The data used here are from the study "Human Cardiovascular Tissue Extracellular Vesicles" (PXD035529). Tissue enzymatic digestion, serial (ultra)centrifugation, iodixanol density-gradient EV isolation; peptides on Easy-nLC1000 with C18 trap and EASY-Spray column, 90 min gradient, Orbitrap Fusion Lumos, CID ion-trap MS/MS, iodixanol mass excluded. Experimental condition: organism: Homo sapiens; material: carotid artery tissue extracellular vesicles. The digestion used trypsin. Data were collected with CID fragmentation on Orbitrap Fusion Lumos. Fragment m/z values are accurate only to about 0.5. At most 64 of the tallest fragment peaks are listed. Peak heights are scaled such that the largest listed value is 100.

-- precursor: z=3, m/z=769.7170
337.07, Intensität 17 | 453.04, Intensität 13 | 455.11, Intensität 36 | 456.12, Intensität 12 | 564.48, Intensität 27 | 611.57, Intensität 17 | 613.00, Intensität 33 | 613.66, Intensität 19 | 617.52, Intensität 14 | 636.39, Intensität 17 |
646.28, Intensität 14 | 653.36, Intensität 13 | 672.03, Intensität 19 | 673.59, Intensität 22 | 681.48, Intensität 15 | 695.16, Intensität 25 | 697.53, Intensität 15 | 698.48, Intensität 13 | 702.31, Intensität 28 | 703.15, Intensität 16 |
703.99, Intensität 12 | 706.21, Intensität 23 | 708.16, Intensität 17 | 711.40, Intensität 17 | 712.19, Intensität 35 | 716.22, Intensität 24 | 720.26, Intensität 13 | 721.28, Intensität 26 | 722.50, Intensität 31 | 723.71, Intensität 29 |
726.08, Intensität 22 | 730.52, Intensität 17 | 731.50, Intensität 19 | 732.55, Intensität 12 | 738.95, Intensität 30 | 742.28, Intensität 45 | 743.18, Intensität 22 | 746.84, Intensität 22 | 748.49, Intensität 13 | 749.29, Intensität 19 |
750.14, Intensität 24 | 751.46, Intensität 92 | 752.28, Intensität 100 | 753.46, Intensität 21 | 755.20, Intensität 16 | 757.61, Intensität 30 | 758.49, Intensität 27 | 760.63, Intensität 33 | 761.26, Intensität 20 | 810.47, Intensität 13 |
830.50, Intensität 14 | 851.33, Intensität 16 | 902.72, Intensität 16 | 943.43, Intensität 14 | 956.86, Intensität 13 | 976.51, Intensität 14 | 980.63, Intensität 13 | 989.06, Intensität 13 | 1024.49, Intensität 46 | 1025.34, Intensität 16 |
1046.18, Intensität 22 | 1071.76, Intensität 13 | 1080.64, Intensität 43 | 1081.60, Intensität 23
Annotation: none
Proposed peptides: unknown